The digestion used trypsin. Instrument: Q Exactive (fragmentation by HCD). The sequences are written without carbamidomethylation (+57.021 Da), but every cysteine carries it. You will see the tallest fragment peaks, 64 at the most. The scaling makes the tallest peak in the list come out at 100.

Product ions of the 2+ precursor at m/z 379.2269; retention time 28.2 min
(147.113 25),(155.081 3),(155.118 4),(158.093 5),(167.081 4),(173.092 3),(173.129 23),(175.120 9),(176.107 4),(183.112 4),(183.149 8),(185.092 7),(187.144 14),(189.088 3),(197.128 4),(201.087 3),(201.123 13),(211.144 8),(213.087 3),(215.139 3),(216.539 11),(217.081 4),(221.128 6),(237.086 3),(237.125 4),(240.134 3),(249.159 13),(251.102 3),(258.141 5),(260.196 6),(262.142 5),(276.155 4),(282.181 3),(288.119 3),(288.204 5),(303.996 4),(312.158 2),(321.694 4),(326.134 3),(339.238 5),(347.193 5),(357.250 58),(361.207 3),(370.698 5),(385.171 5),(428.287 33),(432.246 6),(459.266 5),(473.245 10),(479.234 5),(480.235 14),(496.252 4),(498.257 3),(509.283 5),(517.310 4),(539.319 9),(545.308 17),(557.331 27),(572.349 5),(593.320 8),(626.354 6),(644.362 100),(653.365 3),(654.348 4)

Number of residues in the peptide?
7 residues.

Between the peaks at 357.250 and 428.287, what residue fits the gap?
A difference of 71.037 is observed; it matches alanine (A), residue mass 71.037.

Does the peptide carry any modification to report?
No modifications to list.

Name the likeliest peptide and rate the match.
LSEAPLK
How sure: 99%

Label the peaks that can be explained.
- 147.113: y1
- 173.092: internal-EA-CO
- 173.129: a2
- 183.112: b2-H2O
- 183.149: internal-PL-CO
- 189.088: internal-SE-CO
- 201.087: internal-EA
- 201.123: b2
- 211.144: internal-PL
- 217.081: internal-SE
- 260.196: y2
- 282.181: internal-APL
- 288.119: internal-SEA
- 312.158: b3-H2O
- 339.238: y3-H2O
- 357.250: y3
- 385.171: internal-SEAP
- 428.287: y4
- 498.257: b5
- 539.319: y5-H2O
- 557.331: y5
- 626.354: y6-H2O
- 644.362: y6

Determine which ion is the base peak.
Identity of m/z 644.362: y6 - the last 6 residues (SEAPLK), charge 1+.

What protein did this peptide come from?
UDP-glucose ceramide glucosyltransferase-like 1 (UGGT2, A0AAA9RVW3), residues 1003 to 1009.

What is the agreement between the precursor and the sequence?
The theoretical m/z is 379.2264, which gives an error of +1.4 ppm.